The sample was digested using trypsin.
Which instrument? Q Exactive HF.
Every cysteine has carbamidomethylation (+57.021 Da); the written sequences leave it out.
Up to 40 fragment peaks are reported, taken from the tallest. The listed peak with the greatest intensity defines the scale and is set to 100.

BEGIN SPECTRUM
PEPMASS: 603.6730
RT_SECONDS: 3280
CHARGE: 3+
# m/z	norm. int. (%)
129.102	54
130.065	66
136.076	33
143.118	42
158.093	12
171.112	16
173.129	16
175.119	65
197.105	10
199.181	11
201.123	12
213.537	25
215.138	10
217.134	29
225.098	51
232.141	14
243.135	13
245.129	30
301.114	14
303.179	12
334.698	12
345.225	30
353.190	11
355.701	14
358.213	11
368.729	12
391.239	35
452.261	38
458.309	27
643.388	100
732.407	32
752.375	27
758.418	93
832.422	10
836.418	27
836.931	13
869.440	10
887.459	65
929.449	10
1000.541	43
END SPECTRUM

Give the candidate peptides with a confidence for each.
SHKVPFILEDGQIIGR (confidence 0.99)

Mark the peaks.
y6	643.388
y7	758.418
y1	175.119
y8	887.459
b2	225.098
y9	1000.541
int IG-CO	143.118
b4	452.261
y3	345.225
int PF	245.129
int PF-CO	217.134
y4	458.309
int IG	171.112
int DGQ	301.114
y2	232.141
int LE	243.135
y1-NH3	158.093
b3	353.190
int PFI	358.213
y8-H2O	869.440
int LE-CO	215.138
a2	197.105

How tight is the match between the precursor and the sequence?
The m/z calculates to 603.6721, so the error is +1.5 ppm.